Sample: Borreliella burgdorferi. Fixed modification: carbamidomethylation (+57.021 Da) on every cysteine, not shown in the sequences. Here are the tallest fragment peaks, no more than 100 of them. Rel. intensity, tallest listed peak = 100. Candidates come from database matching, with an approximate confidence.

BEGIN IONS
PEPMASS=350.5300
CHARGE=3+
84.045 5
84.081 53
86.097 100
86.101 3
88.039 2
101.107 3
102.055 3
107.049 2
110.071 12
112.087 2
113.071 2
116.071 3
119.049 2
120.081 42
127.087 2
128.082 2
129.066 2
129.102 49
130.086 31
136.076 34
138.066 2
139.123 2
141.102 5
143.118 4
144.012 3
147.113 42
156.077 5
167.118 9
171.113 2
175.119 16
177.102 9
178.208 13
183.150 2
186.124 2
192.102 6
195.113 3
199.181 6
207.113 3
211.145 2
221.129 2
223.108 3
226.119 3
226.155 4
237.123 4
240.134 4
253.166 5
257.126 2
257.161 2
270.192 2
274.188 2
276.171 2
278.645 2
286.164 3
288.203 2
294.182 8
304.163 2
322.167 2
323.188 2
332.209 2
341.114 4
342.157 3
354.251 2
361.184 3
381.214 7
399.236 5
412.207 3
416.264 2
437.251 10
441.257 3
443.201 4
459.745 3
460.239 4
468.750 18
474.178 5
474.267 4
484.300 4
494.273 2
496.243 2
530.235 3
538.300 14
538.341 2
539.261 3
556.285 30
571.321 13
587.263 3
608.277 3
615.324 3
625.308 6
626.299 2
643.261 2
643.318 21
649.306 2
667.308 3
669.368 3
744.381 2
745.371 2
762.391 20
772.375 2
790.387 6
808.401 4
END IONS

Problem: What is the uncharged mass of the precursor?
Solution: Neutral mass: 1048.568 Da; formula: (m/z − 1.00728) × 3.

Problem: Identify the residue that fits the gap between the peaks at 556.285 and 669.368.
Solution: Gap of 113.083 observed, consistent with residue mass 113.084 for leucine or isoleucine (L/I).

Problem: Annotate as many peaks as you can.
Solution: 86.097 [imm L/I], 84.081 [imm K-NH3], 129.102 [y1-H2O], 120.081 [imm F], 147.113 [y1], 130.086 [y1-NH3], 556.285 [b5], 538.300 [b5-H2O], 381.214 [y3], 790.387 [y7-H2O], 808.401 [y7], 101.107 [a1], 669.368 [b6], 539.261 [b5-NH3], 278.645 [b5^2+], 276.171 [y5^2+]

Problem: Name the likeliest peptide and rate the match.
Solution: KIPCGIFSK
Estimated confidence: probable
Competing matches: none close

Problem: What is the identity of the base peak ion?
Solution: The signal at m/z 86.097 corresponds to imm L/I, namely the immonium ion of leucine or isoleucine.

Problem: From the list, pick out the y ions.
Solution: y1, y3, y5 and y7.

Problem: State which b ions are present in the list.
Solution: b5 and b6.

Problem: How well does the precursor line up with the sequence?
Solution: The calculated m/z comes out at 350.5319, for an error of -5.5 ppm.